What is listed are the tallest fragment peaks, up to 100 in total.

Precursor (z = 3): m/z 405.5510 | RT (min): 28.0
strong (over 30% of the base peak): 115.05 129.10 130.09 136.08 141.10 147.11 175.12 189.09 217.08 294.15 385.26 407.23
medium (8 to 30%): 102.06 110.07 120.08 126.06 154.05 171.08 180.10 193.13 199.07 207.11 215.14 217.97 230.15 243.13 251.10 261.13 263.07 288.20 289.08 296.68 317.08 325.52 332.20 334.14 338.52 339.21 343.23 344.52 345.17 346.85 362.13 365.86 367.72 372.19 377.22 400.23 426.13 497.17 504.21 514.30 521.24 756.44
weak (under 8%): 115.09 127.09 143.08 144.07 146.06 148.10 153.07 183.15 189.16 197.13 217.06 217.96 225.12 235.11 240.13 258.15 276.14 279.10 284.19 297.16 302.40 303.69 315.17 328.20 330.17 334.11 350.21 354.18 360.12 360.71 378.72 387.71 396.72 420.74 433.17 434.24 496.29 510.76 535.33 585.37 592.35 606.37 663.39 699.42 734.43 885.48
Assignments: 175.12 y1, 288.20 y2, 385.26 y3, 193.13 y3 2+, 514.30 y4, 756.44 y5, 378.72 y5 2+, 885.48 y6, 217.08 b2, 330.17 b3, 496.29 y4-H2O, 434.24 y6-H2O 2+, 199.07 b2-H2O, 189.09 a2, 102.06 imm. E
Ranked matches:
1) SELEK(gg)EPLR: 99%
Calculated mass: 1213.6303 Da; Share of listed intensity explained: 26%; Species: Homo sapiens; Order not fixed by the main ion series: S1-E2

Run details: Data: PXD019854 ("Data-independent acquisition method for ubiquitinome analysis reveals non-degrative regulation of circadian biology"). Sampled organism(s): Homo sapiens. Conditions of this sample: strain: U2OS; material: cells; treatment: MG132 (proteasome inhibitor); dose: 10 µM; time: 4 h; medium: DMEM with 10% fetal bovine serum; extract: diGly (K-ε-GG) antibody enrichment; fraction: pool P2. Enzymatic digestion was performed using trypsin. The fragmentation method was HCD, and the measurements were made on Q Exactive.